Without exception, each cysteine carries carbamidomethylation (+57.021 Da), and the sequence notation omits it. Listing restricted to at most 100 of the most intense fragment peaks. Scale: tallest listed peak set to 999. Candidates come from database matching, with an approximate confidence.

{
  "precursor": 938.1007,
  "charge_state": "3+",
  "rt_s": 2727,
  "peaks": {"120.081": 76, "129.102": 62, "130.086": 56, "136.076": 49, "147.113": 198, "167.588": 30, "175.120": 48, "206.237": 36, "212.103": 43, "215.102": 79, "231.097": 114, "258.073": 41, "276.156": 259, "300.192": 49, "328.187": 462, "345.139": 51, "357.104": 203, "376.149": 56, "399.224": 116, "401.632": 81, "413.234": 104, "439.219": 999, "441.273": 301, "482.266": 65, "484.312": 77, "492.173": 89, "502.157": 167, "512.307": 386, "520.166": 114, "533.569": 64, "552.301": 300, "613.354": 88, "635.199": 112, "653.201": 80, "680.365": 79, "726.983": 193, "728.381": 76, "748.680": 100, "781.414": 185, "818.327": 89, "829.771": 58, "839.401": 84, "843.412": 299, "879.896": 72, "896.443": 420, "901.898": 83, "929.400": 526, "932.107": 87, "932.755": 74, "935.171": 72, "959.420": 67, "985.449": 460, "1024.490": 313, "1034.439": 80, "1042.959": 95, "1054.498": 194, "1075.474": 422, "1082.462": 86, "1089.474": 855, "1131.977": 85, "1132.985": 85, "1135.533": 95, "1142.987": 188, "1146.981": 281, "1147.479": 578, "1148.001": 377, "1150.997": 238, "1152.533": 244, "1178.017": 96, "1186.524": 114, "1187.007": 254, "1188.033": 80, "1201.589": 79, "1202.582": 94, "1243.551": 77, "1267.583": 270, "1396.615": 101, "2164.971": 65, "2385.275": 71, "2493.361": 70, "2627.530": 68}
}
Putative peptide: VDILATDDPNFSQEDQQDTQIYEK 99%
PTMs: none | Chemical formula: C120H182N30O48 | Monoisotopic mass: 2811.2723 Da | Source protein: DNA replication licensing factor MCM3 (MCM3, P25205) | Position in protein: 524-547 | Protein's organism: Homo sapiens | Measured neutral mass: 2811.280 Da | Order not shown by the fragments: V1-D2, P9-N10, S12-Q13
Labelled peaks:
m/z 120.081: immonium F
m/z 129.102: y1-H2O+
m/z 130.086: y1-NH3+
m/z 136.076: immonium Y
m/z 147.113: y1+
m/z 212.103: PN internal
m/z 215.102: b2+
m/z 276.156: y2+
m/z 300.192: a3+
m/z 328.187: b3+
m/z 345.139: SQE internal
m/z 439.219: y3+
m/z 441.273: b4+
m/z 484.312: a5+
m/z 512.307: b5+
m/z 552.301: y4+
m/z 613.354: b6+
m/z 680.365: y5+
m/z 728.381: b7+
m/z 781.414: y6+
m/z 843.412: b8+
m/z 879.896: y14++
m/z 896.443: y7+
m/z 932.107: precursor-H2O+++
m/z 985.449: y16++
m/z 1024.490: y8+
m/z 1034.439: y17-NH3++
m/z 1042.959: y17++
m/z 1054.498: b10+
m/z 1135.533: y9-NH3+
m/z 1150.997: y19++
m/z 1152.533: y9+
m/z 1178.017: y20-NH3++
m/z 1186.524: y20++
m/z 1201.589: b11+
m/z 1202.582: b11+ M+1
m/z 1267.583: y10+
m/z 1396.615: y11+

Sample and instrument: The sample originates from Homo sapiens. Fragmented using HCD.